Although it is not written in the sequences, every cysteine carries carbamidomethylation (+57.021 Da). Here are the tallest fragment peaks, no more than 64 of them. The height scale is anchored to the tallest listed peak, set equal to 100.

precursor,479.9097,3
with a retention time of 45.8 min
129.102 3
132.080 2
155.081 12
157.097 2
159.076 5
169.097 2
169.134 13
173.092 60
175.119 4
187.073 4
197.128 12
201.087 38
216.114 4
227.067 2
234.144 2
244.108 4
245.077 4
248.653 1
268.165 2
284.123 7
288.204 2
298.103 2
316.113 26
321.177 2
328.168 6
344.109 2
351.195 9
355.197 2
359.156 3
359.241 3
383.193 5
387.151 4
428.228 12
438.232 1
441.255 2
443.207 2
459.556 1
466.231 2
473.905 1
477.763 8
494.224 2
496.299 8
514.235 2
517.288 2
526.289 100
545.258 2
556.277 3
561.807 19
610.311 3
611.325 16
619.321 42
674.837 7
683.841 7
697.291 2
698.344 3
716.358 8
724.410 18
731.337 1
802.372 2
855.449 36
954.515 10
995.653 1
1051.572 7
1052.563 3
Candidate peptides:
- AEDAPVMIDHAIR (0.99)
Mods: none | Molecular formula: C61H100N18O20S | Theoretical neutral mass: 1436.7082 Da | Error: -0.6 ppm | Intensity explained: 87% | Backbone bonds with an ion: 12 of 12 | Organism: Schizosaccharomyces pombe | Order taken from the database: none
Marked peaks: 175.119: y1 | 288.204: y2 | 359.241: y3 | 496.299: y4 | 248.653: y4(2+) | 611.325: y5 | 724.410: y6 | 855.449: y7 | 428.228: y7(2+) | 954.515: y8 | 477.763: y8(2+) | 1051.572: y9 | 526.289: y9(2+) | 561.807: y10(2+) | 619.321: y11(2+) | 683.841: y12(2+) | 201.087: b2 | 316.113: b3 | 387.151: b4 | 517.288: y9-H2O(2+) | 610.311: y11-H2O(2+) | 674.837: y12-H2O(2+) | 298.103: b3-H2O | 173.092: a2 | 359.156: a4 | 473.905: p-H2O(3+) | 159.076: internal-DA-CO | 169.097: internal-AP | 169.134: internal-PV-CO | 187.073: internal-DA | 197.128: internal-PV | 227.067: internal-ED-H2O | 245.077: internal-ED | 268.165: internal-APV | 284.123: internal-DAP | 328.168: internal-PVM | 383.193: internal-DAPV | 441.255: internal-PVMI | 556.277: internal-PVMID

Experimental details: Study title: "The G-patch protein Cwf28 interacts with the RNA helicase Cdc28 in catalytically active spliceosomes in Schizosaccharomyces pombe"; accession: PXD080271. In terms of species, the sample is from Schizosaccharomyces pombe. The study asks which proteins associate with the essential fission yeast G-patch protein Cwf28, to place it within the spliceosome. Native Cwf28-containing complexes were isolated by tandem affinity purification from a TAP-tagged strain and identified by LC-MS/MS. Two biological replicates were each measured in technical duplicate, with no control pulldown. Recorded for this sample: strain: h- cwf28-TAP::KanMX4; genotype: Cwf28 C-terminally TAP-tagged; material: tandem affinity purification eluate from cells; treatment: bait: Cwf28-TAP; medium: YE + 5S, 32 °C; extract: tandem affinity purification, tryptic digest. The protease used was trypsin. Spectra from LTQ Orbitrap Elite, fragmentation method HCD.